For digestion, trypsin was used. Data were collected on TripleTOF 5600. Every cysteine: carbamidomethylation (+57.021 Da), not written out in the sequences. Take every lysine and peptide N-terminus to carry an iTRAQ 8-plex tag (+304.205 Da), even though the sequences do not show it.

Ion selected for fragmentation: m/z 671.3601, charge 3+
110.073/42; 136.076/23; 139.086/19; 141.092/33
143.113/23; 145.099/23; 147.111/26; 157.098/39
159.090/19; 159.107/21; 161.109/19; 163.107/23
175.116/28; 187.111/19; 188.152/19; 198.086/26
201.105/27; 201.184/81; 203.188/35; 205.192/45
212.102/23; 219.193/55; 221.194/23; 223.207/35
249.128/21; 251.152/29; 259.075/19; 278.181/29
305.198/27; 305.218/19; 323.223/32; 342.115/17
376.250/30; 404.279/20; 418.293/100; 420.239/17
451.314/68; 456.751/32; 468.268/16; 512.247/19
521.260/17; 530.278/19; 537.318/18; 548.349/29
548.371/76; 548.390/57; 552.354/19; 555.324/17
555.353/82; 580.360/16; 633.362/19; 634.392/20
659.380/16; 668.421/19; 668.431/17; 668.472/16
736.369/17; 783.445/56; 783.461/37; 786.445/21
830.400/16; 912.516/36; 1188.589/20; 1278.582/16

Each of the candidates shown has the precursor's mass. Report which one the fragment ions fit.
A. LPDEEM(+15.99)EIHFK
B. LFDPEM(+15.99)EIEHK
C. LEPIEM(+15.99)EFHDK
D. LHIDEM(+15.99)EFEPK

D

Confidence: 90%
Identified fragments:
ion	m/z
y1	451.31
y2	548.37
b1	418.29
b2	555.35
b2^2	278.18
b3	668.43
b4	783.46
b5	912.52
b5^2	456.75
b6^2	530.28
b7	1188.59
y5-18^2	468.27
H immonium	110.07